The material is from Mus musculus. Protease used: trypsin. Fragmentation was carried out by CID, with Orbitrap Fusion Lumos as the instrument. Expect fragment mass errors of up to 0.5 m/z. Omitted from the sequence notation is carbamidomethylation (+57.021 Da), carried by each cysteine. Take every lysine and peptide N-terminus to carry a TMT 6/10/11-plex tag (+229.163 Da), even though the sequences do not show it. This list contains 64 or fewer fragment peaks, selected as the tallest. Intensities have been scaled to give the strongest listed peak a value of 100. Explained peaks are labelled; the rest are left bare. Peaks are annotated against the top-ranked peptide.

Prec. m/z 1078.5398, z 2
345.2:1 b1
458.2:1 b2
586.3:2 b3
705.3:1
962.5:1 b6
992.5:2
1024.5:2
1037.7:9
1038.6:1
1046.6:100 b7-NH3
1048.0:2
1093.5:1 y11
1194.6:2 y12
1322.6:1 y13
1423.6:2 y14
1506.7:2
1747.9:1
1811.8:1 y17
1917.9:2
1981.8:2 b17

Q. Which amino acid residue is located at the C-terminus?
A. R = arginine.

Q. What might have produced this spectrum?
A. DIQM[Oxidation]TQTTSSLSASLGDR
Confidence: very strong
Could also be: none

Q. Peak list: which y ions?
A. y11, y12, y13, y14 and y17.

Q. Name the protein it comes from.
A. Ig kappa chain V-V region MOPC 173 (P01643), residues 1 to 18; number of other genes with the same peptide: 10.